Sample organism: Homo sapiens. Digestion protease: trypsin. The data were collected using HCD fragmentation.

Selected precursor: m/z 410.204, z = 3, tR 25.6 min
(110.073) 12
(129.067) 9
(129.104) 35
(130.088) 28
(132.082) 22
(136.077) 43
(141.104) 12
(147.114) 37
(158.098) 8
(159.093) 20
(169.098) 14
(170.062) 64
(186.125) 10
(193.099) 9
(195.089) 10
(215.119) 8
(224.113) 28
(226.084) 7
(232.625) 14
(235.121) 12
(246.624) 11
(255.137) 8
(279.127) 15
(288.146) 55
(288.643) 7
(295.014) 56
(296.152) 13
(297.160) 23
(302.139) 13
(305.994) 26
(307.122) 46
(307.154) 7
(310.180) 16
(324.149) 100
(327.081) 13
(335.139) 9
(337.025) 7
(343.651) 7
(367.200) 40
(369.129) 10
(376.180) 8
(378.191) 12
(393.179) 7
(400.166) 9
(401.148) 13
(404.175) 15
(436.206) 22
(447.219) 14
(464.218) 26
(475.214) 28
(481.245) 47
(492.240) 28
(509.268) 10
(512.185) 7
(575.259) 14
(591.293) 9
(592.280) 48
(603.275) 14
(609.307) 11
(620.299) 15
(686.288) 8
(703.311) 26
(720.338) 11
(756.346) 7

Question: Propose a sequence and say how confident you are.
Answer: WHPAQQNGYK - very high, 99%

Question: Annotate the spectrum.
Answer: b(2) = 324.149, y(5)-NH3 = 592.280, y(4) = 481.245, immonium Y = 136.077, y(3) = 367.200, y(1) = 147.114, y(1)-H2O = 129.104, y(1)-NH3 = 130.088, b(4) = 492.240, y(4)-NH3 = 464.218, int PAQ = 297.160, immonium W = 159.093, y(2) = 310.180, b(5) = 620.299, b(5)-NH3 = 603.275, int PA = 169.098, a(2) = 296.152, b(5)-NH3^2+ = 302.139, immonium H = 110.073, int PA-CO = 141.104, int HP = 235.121, y(6)-NH3 = 720.338, y(5) = 609.307, b(4)^2+ = 246.624, int NGY = 335.139

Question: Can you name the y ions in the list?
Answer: y1, y2, y3, y4 and y5.

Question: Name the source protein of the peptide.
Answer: Spermatogenesis-associated protein 46 (SPATA46, Q5T0L3), residues 175 to 184.

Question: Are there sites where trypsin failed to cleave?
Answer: No, none.

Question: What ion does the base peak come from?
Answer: m/z 324.149 is identified as b(2), representing the first 2 residues (WH), charge 1+.